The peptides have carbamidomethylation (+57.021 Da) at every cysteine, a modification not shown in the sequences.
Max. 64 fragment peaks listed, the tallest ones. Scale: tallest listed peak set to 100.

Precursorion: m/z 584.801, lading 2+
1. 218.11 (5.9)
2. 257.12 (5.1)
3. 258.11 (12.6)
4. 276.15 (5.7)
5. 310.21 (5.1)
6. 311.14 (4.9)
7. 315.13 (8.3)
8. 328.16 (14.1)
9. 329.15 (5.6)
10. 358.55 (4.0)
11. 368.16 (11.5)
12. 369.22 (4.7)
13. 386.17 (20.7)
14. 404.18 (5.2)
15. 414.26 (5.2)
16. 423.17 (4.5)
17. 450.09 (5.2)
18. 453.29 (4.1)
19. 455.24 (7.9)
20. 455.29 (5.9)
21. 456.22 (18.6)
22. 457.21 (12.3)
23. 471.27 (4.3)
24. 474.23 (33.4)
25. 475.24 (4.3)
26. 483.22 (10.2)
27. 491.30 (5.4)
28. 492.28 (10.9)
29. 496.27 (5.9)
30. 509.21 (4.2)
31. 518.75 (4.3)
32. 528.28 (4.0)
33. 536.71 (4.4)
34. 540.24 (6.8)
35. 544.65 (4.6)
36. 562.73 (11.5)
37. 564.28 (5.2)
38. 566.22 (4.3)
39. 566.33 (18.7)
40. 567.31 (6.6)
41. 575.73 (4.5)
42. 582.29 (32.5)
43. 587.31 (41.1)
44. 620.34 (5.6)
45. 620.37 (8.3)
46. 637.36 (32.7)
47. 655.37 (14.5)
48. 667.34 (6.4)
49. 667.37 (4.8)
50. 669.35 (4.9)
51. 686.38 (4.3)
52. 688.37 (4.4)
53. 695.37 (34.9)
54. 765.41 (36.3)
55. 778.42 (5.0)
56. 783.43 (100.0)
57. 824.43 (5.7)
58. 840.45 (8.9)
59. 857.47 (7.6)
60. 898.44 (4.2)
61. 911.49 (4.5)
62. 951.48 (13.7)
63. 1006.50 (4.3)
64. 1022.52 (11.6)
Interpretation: ADAQPVLAGQAQ
P(correct): 0.99
Other contenders: nothing close
Modified residues: none; Chemical formula: C49H81N15O18; Calculated mass: 1167.5884 Da; Protein's organism: Caulobacter vibrioides; Peptide ends: one end was not made by the enzyme
Peak annotations:
783.43,y8+
587.31,y6+
695.37,b7+
474.23,y5+
582.29,b6+
386.17,b4+
566.33,PVLAGQ internal
951.48,b10+
258.11,b3+
457.21,y5-NH3+
1022.52,b11+
368.16,b4-H2O+
483.22,b5+
315.13,DAQ internal
218.11,y2+
329.15,y3-NH3+
564.28,b6-H2O+
310.21,PVL internal
257.12,AGQ internal
669.35,y7-NH3+
911.49,y9+
686.38,y7+

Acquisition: The sample was prepared from Caulobacter vibrioides NA1000. Sample details: strain: NA1000; medium: PYE. The protein sample was treated with trypsin for digestion. Which instrument? timsTOF Pro.